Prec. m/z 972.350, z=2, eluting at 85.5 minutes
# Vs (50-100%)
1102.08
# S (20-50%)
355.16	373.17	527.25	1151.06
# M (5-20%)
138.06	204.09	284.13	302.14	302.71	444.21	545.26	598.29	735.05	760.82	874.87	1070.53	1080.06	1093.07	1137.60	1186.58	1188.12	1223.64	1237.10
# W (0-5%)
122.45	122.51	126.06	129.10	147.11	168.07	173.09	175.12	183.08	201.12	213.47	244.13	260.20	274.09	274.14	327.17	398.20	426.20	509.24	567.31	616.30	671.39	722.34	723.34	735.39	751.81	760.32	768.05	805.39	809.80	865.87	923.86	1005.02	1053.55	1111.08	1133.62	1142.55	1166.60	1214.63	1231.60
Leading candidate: DIGSES[Phospho]T[Phospho]EDQAM[Oxidation]EDIK
Estimated probability: 0.65
Runners-up: DIGS[Phospho]ES[Phospho]TEDQAM[Oxidation]EDIK (confidence 0.15); DIGS[Phospho]EST[Phospho]EDQAM[Oxidation]EDIK (confidence 0.10)
Positional isomers that this scan does not fully resolve.
Protein match: Alpha-S1-casein (CSN1S1, P02662)
Species: Bos taurus
Observed mass: 1942.685 Da
Assignments under the best match: y1-H2O (129.10), y1 (147.11), a2 (201.12), y2 (260.20), b4-H2O (355.16), b4 (373.17), y6 (722.34)

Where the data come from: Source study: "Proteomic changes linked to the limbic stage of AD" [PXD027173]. Source species: Homo sapiens. The peptides come from proteins digested with trypsin. Run on Q Exactive HF, fragmented with HCD.